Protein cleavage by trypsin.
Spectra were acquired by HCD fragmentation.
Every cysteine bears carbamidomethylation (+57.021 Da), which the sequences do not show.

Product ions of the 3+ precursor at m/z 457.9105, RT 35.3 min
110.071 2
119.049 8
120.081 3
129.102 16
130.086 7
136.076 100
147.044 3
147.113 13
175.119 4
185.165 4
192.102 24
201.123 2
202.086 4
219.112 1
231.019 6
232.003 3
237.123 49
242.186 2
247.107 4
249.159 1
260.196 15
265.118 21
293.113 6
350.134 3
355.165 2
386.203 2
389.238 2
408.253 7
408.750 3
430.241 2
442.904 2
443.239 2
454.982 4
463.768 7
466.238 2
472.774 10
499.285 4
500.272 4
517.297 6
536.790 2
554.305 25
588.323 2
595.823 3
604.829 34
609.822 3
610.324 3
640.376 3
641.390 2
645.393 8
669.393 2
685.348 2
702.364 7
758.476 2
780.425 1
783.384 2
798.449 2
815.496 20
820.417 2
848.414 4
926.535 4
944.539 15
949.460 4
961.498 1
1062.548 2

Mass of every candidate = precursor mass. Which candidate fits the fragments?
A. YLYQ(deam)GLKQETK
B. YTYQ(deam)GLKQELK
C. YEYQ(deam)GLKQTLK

Answer: B, YTYQ(deam)GLKQELK.

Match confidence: 99%
Marked peaks:
129.102 → y1-H2O+
130.086 → y1-NH3+
136.076 → immonium Y
147.113 → y1+
237.123 → a2+
242.186 → y2-H2O+
247.107 → b2-H2O+
260.196 → y2+
265.118 → b2+
293.113 → internal-YQ(deam)
350.134 → internal-YQ(deam)G
386.203 → internal-KQE
389.238 → y3+
408.253 → y7++
463.768 → y8-H2O++
472.774 → y8++
499.285 → y4-H2O+
500.272 → y4-NH3+
517.297 → y4+
554.305 → y9++
595.823 → y10-H2O++
604.829 → y10++
645.393 → y5+
758.476 → y6+
815.496 → y7+
926.535 → y8-H2O+
944.539 → y8+